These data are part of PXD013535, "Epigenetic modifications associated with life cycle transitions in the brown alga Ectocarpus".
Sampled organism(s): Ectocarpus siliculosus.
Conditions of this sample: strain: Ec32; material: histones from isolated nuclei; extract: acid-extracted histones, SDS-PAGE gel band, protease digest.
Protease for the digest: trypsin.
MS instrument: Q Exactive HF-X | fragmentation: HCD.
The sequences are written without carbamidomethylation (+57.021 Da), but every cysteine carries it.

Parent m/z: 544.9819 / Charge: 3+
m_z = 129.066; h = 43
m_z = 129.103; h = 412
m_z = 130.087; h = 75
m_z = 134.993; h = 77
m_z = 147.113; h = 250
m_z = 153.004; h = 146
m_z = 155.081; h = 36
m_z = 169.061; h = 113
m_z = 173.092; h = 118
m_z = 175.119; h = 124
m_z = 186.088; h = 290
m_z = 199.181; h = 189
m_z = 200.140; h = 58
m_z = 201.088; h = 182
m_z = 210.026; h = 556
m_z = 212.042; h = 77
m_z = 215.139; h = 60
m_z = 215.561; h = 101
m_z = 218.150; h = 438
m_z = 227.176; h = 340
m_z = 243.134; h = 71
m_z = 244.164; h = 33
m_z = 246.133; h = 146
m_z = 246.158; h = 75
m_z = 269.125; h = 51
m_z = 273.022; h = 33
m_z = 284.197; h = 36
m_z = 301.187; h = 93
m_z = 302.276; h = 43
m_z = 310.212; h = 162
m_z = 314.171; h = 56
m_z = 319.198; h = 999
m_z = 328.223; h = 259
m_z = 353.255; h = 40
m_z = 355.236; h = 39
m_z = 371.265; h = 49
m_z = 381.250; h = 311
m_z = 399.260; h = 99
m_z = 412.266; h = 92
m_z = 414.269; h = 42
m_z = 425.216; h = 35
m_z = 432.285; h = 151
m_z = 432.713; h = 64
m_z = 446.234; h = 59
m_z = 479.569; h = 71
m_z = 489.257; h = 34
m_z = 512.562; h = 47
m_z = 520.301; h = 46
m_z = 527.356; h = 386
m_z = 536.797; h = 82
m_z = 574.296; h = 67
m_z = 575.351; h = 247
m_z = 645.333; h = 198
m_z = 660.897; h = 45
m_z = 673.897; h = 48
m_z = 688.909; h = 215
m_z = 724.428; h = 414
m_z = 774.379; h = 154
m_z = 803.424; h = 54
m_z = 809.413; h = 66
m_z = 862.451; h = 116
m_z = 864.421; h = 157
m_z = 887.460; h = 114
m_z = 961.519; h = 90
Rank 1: GQAGGLPQKPRPLSAR, probability 90%
Modified residues: none | Elemental formula: C70H121N25O20 | Mass error: +1.2 ppm | Explained intensity: 17% | Bonds covered: 5 of 15 | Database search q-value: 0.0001 | Taxon: Ectocarpus siliculosus | Observed mass: 1631.924 Da | Stretches of unproven order: G1-Q2, G4-L6, P7-S14
Peak identities: 169.061 b2-NH3 | 175.119 y1 | 186.088 b2 | 246.158 y2 | 536.797 b11-H2O^2 | 575.351 y10^2 | 688.909 y13^2 | 724.428 y14^2
Further peaks fit a co-eluting peptide: AELEAQAAER/2 at m/z 544.27, with 201.088 b2 | 314.171 b3 | 446.234 y4 | 574.296 y5 | 645.333 y6 | 774.379 y7 | 887.460 y8